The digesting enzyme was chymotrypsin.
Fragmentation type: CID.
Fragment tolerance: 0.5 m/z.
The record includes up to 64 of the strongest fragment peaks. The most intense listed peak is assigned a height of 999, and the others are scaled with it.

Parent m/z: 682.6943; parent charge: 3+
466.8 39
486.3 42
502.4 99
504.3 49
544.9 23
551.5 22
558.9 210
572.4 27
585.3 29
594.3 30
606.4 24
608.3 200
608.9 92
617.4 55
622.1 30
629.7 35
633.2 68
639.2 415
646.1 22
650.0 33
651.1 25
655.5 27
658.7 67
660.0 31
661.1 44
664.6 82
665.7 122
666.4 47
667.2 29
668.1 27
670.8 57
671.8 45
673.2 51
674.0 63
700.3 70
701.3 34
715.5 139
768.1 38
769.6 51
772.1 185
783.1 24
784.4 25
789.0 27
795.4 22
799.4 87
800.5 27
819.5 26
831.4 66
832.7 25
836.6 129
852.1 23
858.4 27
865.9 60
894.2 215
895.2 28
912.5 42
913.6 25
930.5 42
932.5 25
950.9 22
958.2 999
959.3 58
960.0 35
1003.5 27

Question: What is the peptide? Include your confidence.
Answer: M(+15.99)KDLADELALVDVIEDKL
Chance of being right: 99%

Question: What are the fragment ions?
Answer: 958.2 = b17 2+ | 639.2 = b17 3+ | 894.2 = b16 2+ | 558.9 = b10 2+ | 608.3 = b11 2+ | 772.1 = y14 2+ or b14 2+ | 715.5 = b13 2+ | 836.6 = b15 2+ | 665.7 = b12 2+ | 502.4 = b9 2+ | 831.4 = y7 | 617.4 = y5 | 930.5 = y8 | 1003.5 = b9 | 932.5 = b8

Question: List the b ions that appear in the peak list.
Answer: b8, b9, b10, b11, b12, b13, b15, b16 and b17.

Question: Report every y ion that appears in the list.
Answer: y5, y7 and y8.

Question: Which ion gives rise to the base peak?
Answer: The peak at m/z 958.2 comes from b17 2+, that is, the first 17 residues (MKDLADELALVDVIEDK), charge 2+.